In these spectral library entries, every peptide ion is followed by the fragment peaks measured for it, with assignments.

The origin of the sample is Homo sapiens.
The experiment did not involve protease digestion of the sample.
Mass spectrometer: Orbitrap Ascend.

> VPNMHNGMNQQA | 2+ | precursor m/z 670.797
> 110.07 8 immonium H
> 136.08 4
> 169.13 4 a2
> 200.10 20 y2-H2O
> 201.09 18 y2-NH3
> 212.10 6
> 218.11 6 y2
> 240.10 7
> 243.11 5
> 326.18 4
> 328.16 5 y3-H2O
> 329.15 4 y3-NH3
> 336.17 10
> 345.17 5
> 426.16 4
> 445.23 10
> 448.68 8
> 455.22 6
> 457.19 8
> 480.20 6 int(PNMH)
> 483.21 5
> 548.25 4
> 557.32 4
> 579.27 7 b5
> 594.25 5 int(PNMHN)
> 596.30 5
> 609.25 5
> 612.27 4
> 612.75 11 y11-NH3^2+
> 630.27 6
> 631.26 5 y6-NH3
> 639.28 4
> 642.35 5
> 642.41 10
> 652.33 12
> 653.32 21
> 693.32 8 b6
> 707.35 18
> 750.34 6 b7
> 782.31 9
> 805.38 5
> 879.40 13
> 881.38 18 b8
> 896.35 7
> 927.36 5
> 995.42 46 b9
> 1007.39 13
> 1012.45 24
> 1024.41 56
> 1041.44 16
> 1106.45 24 b10-NH3
> 1123.48 100 b10
> 1127.44 4 y10-NH3
> 1135.44 20
> 1140.51 36
> 1144.46 9 y10
> 1152.47 30
> 1207.47 13
> 1234.51 21 b11-NH3
> 1241.52 23 y11
> 1251.53 22 b11
> 1306.54 15
> 1323.54 30
> 1340.57 20
Reliability: secure

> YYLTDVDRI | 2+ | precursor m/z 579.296
> 110.07 5
> 119.05 4
> 120.08 26
> 129.10 5
> 136.08 100 immonium Y
> 142.12 4
> 159.09 3
> 165.06 8
> 166.09 16
> 182.08 17
> 187.14 11
> 188.07 14
> 203.08 3
> 205.10 4
> 215.14 4
> 221.13 3
> 233.17 6
> 237.12 10
> 249.16 55
> 253.12 7
> 267.13 23
> 277.16 7
> 288.20 3 y2
> 299.14 51 a2
> 299.16 3
> 311.15 3
> 327.13 15 b2
> 339.14 6
> 357.07 4
> 358.15 3
> 426.21 3
> 432.22 5
> 474.21 10
> 475.01 3
> 502.20 30
> 502.30 9 y4
> 525.26 3
> 554.26 4
> 558.26 5
> 570.30 3 precursor-H2O^2+
> 587.29 9
> 597.28 4
> 615.29 45
> 617.33 14 y5
> 665.27 10
> 698.33 8
> 705.32 3
> 716.34 13
> 718.37 50 y6
> 750.36 4
> 778.35 40
> 831.46 63 y7
> 861.39 5
> 863.41 8
> 879.40 10
> 881.42 56
> 891.43 20
> 974.48 7
> 992.48 4
> 994.52 12 y8
> 1026.48 6
> 1044.48 38
> 1059.55 4
> 1156.63 46
Reliability: secure